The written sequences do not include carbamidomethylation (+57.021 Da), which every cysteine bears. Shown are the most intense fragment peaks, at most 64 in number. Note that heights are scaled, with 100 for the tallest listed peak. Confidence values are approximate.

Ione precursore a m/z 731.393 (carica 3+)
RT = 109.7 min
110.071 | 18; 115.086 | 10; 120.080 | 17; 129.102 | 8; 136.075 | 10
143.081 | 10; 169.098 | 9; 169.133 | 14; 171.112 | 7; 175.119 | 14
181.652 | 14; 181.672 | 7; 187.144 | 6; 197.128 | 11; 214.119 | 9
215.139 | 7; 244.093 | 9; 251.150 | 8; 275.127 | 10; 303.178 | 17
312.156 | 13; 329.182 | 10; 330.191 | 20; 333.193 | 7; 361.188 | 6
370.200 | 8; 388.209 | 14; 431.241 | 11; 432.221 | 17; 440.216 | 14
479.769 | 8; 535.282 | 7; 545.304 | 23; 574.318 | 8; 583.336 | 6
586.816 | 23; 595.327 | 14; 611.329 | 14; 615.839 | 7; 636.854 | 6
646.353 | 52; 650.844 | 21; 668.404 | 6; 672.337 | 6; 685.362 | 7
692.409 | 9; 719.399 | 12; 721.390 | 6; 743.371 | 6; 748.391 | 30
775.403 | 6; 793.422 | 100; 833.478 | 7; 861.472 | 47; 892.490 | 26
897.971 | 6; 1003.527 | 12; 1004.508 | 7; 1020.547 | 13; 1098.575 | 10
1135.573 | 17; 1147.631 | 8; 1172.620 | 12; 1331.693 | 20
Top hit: AAAFIHHLPVDQVFTLEAGR
Confidence: near certain
Close rivals: none
Monoisotopic mass: 2191.1538 Da
Intensity explained: 76%
Cleavages seen: 16 of 19
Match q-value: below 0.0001
From protein: Acetoacetate decarboxylase (Rv3519, O53564)
Position in protein: 97-116
Residues the ladder does not order: I5-H6, A18-G19
Peak annotations:
m/z 110.071: imm H
m/z 115.086: a2+
m/z 120.080: imm F
m/z 143.081: b2+
m/z 169.133: int. PV-CO
m/z 175.119: y1+
m/z 187.144: int. TL-CO
m/z 197.128: int. PV
m/z 214.119: b3+
m/z 215.139: int. TL
m/z 244.093: int. DQ
m/z 251.150: int. IH
m/z 275.127: int. HH
m/z 303.178: y3+
m/z 312.156: int. PVD
m/z 333.193: a4+
m/z 361.188: b4+
m/z 388.209: y7-H2O++
m/z 431.241: b8++
m/z 432.221: y4+
m/z 440.216: int. PVDQ
m/z 479.769: b9++
m/z 545.304: y5+
m/z 583.336: a6+
m/z 586.816: b11++
m/z 611.329: b6+
m/z 646.353: y6+
m/z 650.844: b12++
m/z 748.391: b7+
m/z 775.403: y7-H2O+
m/z 793.422: y7+
m/z 833.478: a8+
m/z 861.472: b8+
m/z 892.490: y8+
m/z 1003.527: y9-NH3+
m/z 1020.547: y9+
m/z 1135.573: y10+
m/z 1172.620: b11+
m/z 1331.693: y12+

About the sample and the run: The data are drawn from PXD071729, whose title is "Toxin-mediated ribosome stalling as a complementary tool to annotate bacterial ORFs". This one is from Mycobacterium tuberculosis H37Rv. Proteins were subjected to digestion with trypsin. The instrument was Orbitrap Eclipse.